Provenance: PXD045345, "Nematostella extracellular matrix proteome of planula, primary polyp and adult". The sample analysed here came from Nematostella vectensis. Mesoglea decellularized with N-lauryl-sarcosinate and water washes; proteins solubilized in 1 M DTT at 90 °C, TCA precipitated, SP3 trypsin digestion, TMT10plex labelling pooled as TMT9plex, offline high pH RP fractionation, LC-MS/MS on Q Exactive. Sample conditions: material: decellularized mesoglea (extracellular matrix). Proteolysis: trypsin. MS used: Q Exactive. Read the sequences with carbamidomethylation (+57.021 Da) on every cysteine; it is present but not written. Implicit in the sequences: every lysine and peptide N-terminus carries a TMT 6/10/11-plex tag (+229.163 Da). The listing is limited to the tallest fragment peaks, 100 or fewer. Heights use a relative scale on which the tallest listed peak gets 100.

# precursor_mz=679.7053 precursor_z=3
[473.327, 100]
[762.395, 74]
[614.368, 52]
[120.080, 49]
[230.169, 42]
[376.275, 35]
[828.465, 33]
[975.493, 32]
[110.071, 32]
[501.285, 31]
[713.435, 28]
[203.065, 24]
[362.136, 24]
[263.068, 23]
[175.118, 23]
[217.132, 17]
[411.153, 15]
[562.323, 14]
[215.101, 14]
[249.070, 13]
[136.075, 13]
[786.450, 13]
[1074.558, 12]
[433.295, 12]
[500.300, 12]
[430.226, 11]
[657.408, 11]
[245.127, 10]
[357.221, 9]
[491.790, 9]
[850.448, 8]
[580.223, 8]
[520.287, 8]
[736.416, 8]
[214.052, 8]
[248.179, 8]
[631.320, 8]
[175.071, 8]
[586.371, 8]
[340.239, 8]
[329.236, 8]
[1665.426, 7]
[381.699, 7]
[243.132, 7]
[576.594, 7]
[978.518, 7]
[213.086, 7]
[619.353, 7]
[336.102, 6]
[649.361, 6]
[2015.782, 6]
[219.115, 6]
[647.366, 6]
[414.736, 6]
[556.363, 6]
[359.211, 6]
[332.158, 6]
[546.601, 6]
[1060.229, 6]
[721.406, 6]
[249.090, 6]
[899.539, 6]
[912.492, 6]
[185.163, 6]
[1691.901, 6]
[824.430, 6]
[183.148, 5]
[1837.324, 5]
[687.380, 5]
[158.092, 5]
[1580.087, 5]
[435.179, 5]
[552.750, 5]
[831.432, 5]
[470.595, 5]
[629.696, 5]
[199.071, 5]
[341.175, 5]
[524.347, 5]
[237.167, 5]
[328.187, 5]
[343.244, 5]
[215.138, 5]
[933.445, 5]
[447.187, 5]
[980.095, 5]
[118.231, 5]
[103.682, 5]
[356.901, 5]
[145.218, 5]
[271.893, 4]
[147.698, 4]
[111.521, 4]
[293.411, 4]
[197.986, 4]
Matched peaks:
y1	376.275
y2	473.327
y2++	237.167
y4	721.406
y5	850.448
b1	359.211
b3	501.285
b4	614.368
b5	713.435
b6	828.465
b7	975.493
b8	1074.558
y3-CH4SO	556.363
y4-CH4SO	657.408
y5-CH4SO	786.450
y6-CH4SO	899.539
y13-NH3++	831.432
a4	586.371
IVD internal	328.187
VDM[+15.9949] internal	362.136
intact tag	230.169
Best candidate: EAAIVDM[+15.9949]VLETM[+15.9949]PK
Chance of being right: 0.99
Other contenders: none found
Chemical formula: C83[13C]8H155N17[15N]2O28S2
Share of listed intensity explained: 40%
Bonds covered: 11 of 13
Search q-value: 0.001
Protein: Band 7 domain-containing protein (NEMVEDRAFT_v1g160746, A7RMZ4)
Protein's organism: Nematostella vectensis
Precursor neutral mass: 2036.094 Da
Residues the ladder does not order: T11-M12